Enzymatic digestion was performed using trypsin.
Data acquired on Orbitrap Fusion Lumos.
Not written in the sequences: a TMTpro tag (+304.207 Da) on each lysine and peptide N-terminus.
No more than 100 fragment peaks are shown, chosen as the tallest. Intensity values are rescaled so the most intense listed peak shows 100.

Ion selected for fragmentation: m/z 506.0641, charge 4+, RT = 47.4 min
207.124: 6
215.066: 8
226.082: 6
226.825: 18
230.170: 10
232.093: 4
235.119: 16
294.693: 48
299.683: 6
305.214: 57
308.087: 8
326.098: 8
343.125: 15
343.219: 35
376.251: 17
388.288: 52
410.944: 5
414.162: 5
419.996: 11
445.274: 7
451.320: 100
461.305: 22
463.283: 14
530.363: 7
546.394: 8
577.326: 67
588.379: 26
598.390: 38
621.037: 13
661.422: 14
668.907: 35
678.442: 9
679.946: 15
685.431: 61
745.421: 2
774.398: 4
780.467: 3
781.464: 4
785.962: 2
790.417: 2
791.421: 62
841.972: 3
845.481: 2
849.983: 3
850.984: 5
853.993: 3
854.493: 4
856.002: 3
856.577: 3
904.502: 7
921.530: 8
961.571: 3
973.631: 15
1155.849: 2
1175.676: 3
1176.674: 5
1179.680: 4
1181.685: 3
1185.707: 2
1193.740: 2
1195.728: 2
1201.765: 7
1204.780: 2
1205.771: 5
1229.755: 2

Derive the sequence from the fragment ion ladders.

The 4+ precursor ion, m/z 506.0641, has neutral mass 2020.227 Da.

y-ion ladder, read starting at the C-terminus, from H2O plus a proton (19.018):
y1 451.320: +432.302 = K(+304.21)
y2 588.379: +137.059 = H
y3 685.431: +97.052 = P
Final y -> MH+: 1335.80 = a stretch of undetermined residues

From a start of one proton (1.007), the b ions read from the N-terminal end:
b1 376.251: +375.244 = A with the terminal +304.21
b2 463.283: +87.032 = S
b3 577.326: +114.043 = N
b5 791.421: +214.095 = perhaps D + V (order unknown)
b6 904.502: +113.081 = L/I

The complement of y 685.431 lies 432.31 from b 904.502: K(+304.21)

Partial sequence: ASN[gap 214.095]LKPHK. Mass does not tell L from I, so L stands for either.

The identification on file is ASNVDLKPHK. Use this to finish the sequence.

- VD: calculated 214.095, observed 214.095
Peptide mass: 2020.225 Da (calculated).

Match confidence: 99%
Peaks accounted for:
207.12	PH-CO internal
235.12	PH internal
294.69	y2++
305.21	tag ion
343.22	y3++
376.25	b1+
410.94	y5+++
445.27	b2-H2O+
451.32	y1+
463.28	b2+
530.36	KP internal
546.39	LK internal
577.33	b3+
588.38	y2+
661.42	DLK internal
668.91	b7++
685.43	y3+
774.40	b5-NH3+
785.96	b9++
791.42	b5+
904.50	b6+